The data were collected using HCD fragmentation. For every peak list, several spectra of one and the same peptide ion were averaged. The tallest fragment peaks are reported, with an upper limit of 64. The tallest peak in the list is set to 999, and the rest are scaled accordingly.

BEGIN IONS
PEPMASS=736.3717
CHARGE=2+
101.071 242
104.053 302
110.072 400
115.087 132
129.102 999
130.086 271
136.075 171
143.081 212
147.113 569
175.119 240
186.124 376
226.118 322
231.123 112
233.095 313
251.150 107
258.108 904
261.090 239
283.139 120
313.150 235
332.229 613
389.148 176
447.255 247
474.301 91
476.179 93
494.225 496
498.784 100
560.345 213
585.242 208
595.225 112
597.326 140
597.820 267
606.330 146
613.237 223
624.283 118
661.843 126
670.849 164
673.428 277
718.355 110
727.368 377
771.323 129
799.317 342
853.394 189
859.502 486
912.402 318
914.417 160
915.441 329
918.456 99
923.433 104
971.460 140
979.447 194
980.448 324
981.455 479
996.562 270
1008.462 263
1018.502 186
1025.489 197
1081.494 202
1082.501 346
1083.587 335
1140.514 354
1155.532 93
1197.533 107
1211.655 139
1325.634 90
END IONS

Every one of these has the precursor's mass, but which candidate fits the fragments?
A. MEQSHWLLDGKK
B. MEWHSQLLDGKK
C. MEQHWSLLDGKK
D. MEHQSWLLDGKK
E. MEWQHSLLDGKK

(A)

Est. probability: 99%
Peak assignments:
| m/z | ion |
|---|---|
| 147.113 | y1 |
| 332.229 | y3 |
| 447.255 | y4 |
| 560.345 | y5 |
| 673.428 | y6 |
| 859.502 | y7 |
| 996.562 | y8 |
| 498.784 | y8++ |
| 1083.587 | y9 |
| 1211.655 | y10 |
| 606.330 | y10++ |
| 670.849 | y11++ |
| 261.090 | b2 |
| 389.148 | b3 |
| 476.179 | b4 |
| 613.237 | b5 |
| 799.317 | b6 |
| 912.402 | b7 |
| 1025.489 | b8 |
| 1140.514 | b9 |
| 1197.533 | b10 |
| 1325.634 | b11 |
| 129.102 | y1-H2O |
| 130.086 | y1-NH3 |
| 597.326 | y10-H2O++ |
| 597.820 | y10-NH3++ |
| 661.843 | y11-H2O++ |
| 595.225 | b5-H2O |
| 1008.462 | b8-NH3 |
| 233.095 | a2 |
| 585.242 | a5 |
| 771.323 | a6 |
| 727.368 | parent-H2O++ |
| 186.124 | int(GK) |
| 258.108 | int(EQ) |
| 101.071 | immonium Q |
| 104.053 | immonium M |
| 110.072 | immonium H |